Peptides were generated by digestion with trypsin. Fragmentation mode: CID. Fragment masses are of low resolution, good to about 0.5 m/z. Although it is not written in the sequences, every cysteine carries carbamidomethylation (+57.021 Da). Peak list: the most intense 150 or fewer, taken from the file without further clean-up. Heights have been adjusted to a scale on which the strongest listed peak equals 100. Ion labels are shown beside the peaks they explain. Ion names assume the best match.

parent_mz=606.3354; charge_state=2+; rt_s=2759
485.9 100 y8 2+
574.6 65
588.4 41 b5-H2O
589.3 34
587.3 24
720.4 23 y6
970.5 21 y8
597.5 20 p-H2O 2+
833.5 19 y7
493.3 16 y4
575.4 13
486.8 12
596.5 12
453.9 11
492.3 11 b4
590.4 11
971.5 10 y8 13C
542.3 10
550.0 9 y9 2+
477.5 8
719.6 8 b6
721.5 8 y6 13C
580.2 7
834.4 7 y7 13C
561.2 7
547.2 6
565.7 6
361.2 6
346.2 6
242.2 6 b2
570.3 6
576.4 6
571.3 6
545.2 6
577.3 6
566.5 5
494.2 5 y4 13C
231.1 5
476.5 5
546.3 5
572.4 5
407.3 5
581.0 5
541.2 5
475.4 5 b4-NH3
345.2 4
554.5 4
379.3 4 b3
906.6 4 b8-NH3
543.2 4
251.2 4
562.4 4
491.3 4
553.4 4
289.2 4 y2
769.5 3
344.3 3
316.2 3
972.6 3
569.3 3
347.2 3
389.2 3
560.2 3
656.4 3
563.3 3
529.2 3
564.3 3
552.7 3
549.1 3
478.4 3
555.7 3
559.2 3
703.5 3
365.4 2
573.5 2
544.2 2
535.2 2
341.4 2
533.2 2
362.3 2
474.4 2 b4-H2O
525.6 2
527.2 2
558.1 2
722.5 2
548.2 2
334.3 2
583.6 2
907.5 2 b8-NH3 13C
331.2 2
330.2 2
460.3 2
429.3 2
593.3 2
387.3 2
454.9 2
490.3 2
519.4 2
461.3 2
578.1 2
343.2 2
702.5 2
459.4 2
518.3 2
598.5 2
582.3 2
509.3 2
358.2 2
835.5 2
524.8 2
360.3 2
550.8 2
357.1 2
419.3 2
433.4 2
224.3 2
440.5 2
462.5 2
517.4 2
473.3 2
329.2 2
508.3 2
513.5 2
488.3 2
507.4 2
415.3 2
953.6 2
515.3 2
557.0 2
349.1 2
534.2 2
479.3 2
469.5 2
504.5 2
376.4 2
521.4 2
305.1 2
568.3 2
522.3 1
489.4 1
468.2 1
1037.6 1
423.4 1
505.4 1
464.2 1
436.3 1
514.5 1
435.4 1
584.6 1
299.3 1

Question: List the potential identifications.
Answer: LKHLNLGM(ox)NR, 99%

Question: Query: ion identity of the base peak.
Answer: Identity of m/z 485.9: y8 2+ - the last 8 residues (HLNLGMNR), charge 2+.

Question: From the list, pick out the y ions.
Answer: y2, y4, y6, y7, y8 and y9.

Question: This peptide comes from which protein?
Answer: Ras suppressor protein 1 (RSU1, Q15404), residues 88 to 97.

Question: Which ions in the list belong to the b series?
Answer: b2, b3, b4 and b6.